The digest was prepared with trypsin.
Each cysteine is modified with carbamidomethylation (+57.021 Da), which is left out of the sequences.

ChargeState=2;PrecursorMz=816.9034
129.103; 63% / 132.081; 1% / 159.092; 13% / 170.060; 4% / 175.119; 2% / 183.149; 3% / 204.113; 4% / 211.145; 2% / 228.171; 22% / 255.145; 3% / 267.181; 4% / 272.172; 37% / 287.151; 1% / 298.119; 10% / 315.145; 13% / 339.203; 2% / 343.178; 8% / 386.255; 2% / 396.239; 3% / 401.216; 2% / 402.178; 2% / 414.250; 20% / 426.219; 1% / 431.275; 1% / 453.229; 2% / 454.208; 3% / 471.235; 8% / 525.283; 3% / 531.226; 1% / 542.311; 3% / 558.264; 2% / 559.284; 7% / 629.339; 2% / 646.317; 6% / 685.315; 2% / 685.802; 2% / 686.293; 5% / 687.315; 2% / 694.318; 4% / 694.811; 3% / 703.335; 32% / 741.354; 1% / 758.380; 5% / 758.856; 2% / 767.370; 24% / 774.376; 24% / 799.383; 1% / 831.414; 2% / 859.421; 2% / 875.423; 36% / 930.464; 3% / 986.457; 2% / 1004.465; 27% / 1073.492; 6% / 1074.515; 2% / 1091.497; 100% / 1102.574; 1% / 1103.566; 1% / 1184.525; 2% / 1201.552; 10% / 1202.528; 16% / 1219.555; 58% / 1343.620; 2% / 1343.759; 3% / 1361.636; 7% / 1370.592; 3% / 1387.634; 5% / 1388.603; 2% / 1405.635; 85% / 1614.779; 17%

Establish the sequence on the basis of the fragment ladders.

The uncharged mass of the precursor at m/z 816.9034 (2+) is 1631.792 Da.

The y ladder begins at 19.018 (water plus a proton) and is read from the C-terminus:
y1 175.119: +156.101 = R
y2 272.172: +97.053 = P
y3 401.216: +129.044 = E
y5 559.284: +158.068 = possibly A + S, or G + T
y6 646.317: +87.033 = S
y7 703.335: +57.018 = G
y8 774.376: +71.041 = A
y9 875.423: +101.047 = T
y10 1004.465: +129.042 = E
y11 1091.497: +87.032 = S
y12 1219.555: +128.058 = Q
y13 1405.635: +186.080 = W
Taking the last y ion from MH+ leaves 227.16 = possibly K + V

From a start of one proton (1.007), the b ions read from the N-terminal end:
b2 228.171: +227.164 = possibly K + V
b3 414.250: +186.079 = W
b4 542.311: +128.061 = Q
b5 629.339: +87.028 = S
b6 758.380: +129.041 = E
b8 930.464: +172.084 = possibly A + T
b10 1074.515: +144.051 = possibly G + S
b 1361.636: +287.121 = possibly T + W
What is left from the last b ion to MH+ less water: 253.15 = possibly P + R

Putting the steps together: <227.164>WQSETAGS<158.068>EPR. This is not a full sequence.

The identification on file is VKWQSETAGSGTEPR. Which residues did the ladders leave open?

VK accounts for the 227.164 gap (calc. 227.163).
GT accounts for the 158.068 gap (calc. 158.069).
Whole peptide: calculated 1631.790 Da, measured 1631.792.

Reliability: very high
Ions assigned:
immonium W	159.092
y1	175.119
b2-NH3	211.145
b2	228.171
y2-NH3	255.145
y2	272.172
int WQ-CO	287.151
int WQ	315.145
a3	386.255
b3-H2O	396.239
y3	401.216
int WQS	402.178
b3	414.250
b4-NH3	525.283
b4	542.311
y5	559.284
b5	629.339
y6	646.317
y13-H2O(2+)	694.318
y13-NH3(2+)	694.811
y7	703.335
b6-NH3	741.354
b6	758.380
y14-NH3(2+)	758.856
y14(2+)	767.370
y8	774.376
y9	875.423
b8	930.464
y10-H2O	986.457
y10	1004.465
y11-H2O	1073.492
b10	1074.515
y11	1091.497
y12-H2O	1201.552
y12-NH3	1202.528
y12	1219.555
b13-H2O	1343.620
b13	1361.636
y13-H2O	1387.634
y13-NH3	1388.603
y13	1405.635